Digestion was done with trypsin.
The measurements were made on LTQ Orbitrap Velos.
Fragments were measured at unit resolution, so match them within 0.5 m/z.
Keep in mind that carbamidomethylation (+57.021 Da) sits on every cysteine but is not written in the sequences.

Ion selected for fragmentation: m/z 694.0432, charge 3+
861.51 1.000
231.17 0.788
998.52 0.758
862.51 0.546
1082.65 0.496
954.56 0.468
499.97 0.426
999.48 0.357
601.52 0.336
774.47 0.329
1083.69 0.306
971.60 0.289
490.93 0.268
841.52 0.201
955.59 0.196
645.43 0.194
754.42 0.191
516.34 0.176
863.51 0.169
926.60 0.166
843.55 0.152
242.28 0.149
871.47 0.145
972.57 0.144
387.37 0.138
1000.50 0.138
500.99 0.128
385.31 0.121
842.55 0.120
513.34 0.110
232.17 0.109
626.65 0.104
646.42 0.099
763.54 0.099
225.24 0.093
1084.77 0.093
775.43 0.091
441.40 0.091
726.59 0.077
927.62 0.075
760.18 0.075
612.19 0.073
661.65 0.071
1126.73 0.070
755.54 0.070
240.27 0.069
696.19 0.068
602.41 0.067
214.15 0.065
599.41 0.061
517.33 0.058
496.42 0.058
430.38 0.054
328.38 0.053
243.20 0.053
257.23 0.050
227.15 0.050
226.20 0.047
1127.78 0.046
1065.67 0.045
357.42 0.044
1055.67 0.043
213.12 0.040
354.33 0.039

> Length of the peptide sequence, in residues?
Length: 18 residues.

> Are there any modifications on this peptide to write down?
No, there is none to report.

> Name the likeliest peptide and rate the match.
RVEQLGASLKHSEEELVR [confident, 99%]

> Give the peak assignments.
387.37 y3, 516.34 y4, 645.43 y5, 774.47 y6, 861.51 y7, 998.52 y8, 499.97 y8++, 1126.73 y9, 385.31 b3, 513.34 b4, 754.42 b7, 841.52 b8, 954.56 b9, 1082.65 b10, 843.55 y7-H2O, 1065.67 b10-NH3, 601.52 b11-H2O++, 517.33 y4 isotope, 646.42 y5 isotope, 755.54 b7 isotope, 775.43 y6 isotope, 842.55 b8 isotope, 862.51 y7 isotope, 955.59 b9 isotope, 999.48 y8 isotope, 1083.69 b10 isotope, 1127.78 y9 isotope

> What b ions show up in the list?
b3, b4, b7, b8, b9 and b10.